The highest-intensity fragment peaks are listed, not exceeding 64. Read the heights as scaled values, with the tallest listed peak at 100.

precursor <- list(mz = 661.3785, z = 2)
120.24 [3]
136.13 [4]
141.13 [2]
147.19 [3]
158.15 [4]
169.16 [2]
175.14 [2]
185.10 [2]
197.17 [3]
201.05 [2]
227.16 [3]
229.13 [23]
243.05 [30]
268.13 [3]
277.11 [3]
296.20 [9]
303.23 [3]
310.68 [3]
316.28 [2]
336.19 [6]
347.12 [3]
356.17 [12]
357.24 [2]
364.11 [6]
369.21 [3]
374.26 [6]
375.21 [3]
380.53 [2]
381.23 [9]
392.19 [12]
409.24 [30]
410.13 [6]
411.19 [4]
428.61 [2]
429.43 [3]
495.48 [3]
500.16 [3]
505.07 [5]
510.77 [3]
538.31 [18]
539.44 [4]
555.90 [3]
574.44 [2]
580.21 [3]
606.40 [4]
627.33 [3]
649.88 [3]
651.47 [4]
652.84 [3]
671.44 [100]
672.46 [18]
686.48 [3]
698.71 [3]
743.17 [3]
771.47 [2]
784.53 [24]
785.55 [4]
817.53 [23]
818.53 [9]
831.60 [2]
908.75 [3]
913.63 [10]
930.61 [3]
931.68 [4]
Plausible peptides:
  (-17.03)-QAILEIPTVAQR (confidence 99%)
Modifications: cyclisation to pyroglutamate on the N-terminus | Calculated monoisotopic mass: 1320.7402 Da | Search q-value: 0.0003 | From protein: Lon protease (lon, A0AAX3WQH4) | Protein positions: 188-199 | Precursor neutral mass: 1320.742 Da
Peak assignments: y_1 = 175.14, y_2 = 303.23, y_3 = 374.26, y_5 = 574.44, y_6 = 671.44, y_6(2+) = 336.19, y_7 = 784.53, y_8 = 913.63, b_3 = 296.20, b_4 = 409.24, b_5 = 538.31, b_6 = 651.47, y_1-NH3 = 158.15, y_3-H2O = 356.17, b_4-NH3 = 392.19, b_8-H2O = 831.60, b_9-H2O = 930.61, a_3 = 268.13, a_4 = 381.23, b_4+i = 410.13, b_5+i = 539.44, y_6+i = 672.46, y_7+i = 785.55

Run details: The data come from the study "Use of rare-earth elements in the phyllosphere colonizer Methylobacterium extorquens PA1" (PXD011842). organism=Methylorubrum extorquens PA1. The proteins were cleaved with trypsin. The instrument was Orbitrap Fusion, and the fragmentation method was HCD. MS2 resolution: low (0.5 m/z tolerance).